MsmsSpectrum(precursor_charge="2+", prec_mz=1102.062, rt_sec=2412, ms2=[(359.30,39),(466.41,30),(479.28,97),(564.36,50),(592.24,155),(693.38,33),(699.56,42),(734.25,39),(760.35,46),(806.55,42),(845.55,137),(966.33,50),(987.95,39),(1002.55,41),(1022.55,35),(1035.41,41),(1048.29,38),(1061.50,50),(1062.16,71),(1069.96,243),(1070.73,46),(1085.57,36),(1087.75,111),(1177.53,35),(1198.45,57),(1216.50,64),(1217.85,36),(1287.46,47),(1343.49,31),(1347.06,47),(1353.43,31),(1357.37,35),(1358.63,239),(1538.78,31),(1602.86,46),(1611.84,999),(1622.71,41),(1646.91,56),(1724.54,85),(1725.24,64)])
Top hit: M[+15.9949]FALLPGVAAEADDNAELALR (very likely)
Modifications: oxidation on M1; Formula: C96H155N25O32S; Calculated mass: 2202.0991 Da; Explained intensity: 57%; Bonds covered: 7 of 20; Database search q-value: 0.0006; Protein: Cytosolic nonspecific dipeptidase, putative (Tb10.389.1480, Q389B7); Residues: 284-304
What each peak is:
y3 359.30
b4 479.28
a5 564.36
b5 592.24
y16++ 806.55
b8 845.55
y10 1087.75
y11 1216.50
y13 1358.63
b16 1602.86
y16 1611.84

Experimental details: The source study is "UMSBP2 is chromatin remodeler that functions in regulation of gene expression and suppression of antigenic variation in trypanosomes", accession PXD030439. The biological material was derived from Trypanosoma brucei. The study examines whether the Trypanosoma brucei zinc-finger protein UMSBP2 acts as a chromatin remodeler. Proteins binding UMSBP2 were captured from cell lysate on an affinity column carrying UMSBP2, eluted with high salt, separated by SDS-PAGE, and gel bands were identified by LC-MS/MS. Cell lysate passed over TbUMSBP2 affinity column; high-salt eluates separated by SDS-PAGE, bands excised and trypsin-digested; peptides analysed by LC-MS/MS on LTQ Orbitrap. Sample conditions: material: cell lysate; treatment: affinity pull-down with TbUMSBP2 bait; extract: high-salt eluate, SDS-PAGE gel band, tryptic digest. Proteins were digested with trypsin. Fragmentation was carried out by CID, with LTQ Orbitrap as the instrument. MS2 resolution: low (0.5 m/z tolerance).